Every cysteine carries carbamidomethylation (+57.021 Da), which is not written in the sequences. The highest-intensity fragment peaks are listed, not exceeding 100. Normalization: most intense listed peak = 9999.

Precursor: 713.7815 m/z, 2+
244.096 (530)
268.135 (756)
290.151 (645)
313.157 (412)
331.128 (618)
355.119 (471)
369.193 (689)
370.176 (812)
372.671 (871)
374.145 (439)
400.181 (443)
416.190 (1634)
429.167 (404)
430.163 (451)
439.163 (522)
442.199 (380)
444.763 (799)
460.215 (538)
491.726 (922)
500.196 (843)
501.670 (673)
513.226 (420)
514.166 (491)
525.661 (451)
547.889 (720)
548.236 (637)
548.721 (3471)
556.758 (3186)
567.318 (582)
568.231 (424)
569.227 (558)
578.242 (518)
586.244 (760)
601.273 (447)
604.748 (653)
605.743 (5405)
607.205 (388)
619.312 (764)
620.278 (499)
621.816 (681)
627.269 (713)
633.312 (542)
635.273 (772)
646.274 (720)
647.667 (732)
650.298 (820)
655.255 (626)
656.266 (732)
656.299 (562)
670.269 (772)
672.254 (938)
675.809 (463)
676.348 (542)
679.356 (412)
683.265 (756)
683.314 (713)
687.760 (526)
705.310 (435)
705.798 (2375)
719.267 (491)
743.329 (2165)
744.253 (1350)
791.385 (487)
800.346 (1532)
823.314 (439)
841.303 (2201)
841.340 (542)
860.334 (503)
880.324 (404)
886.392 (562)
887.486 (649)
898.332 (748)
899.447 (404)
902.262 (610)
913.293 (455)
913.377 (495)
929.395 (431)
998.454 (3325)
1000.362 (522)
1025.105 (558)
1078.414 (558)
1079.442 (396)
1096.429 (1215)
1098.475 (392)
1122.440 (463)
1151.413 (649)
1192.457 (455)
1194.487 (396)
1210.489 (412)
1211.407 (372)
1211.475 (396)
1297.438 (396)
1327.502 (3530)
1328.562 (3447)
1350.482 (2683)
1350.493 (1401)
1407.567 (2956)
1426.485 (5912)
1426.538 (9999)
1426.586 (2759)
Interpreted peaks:
  290.15 y2 +DR
  514.17 y4 +GS(ph)
  744.25 y6 +TE
  841.30 y7 +P
  898.33 y8 +G
  500.20 y9 2+ +T
  1096.43 y10 +P
  548.72 y10 2+
  1210.49 y11 +N
  605.74 y11 2+
  670.27 y12 2+ +E
  331.13 b3 +SEN
  586.24 b6 +PTG
  913.38 b9 +PTE
  416.19 y4-H3PO4
  646.27 y6-H3PO4
  743.33 y7-H3PO4
  823.31 y7-H2O
  800.35 y8-H3PO4
  880.32 y8-H2O
  998.45 y10-H3PO4
  1078.41 y10-H2O
  1192.46 y11-H2O
  556.76 y11-H3PO4 2+
  568.23 b6-H2O
  569.23 b6-NH3
  370.18 internal NPTG
Hits:
1. SENPTGPTEGS(ph)DR (99%)
Modified residues: phosphorylation on S11
Calculated mass: 1425.5409 Da
Intensity explained: 33%
Bonds covered: 9 of 12
Source protein: Lysophosphatidic acid receptor 1 (LPAR1, Q92633)
Order not fixed by the main ion series: T8-E9, G10-S11, D12-R13

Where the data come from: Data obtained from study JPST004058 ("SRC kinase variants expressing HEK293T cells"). Sample organism: Homo sapiens. The proteins were cleaved with trypsin.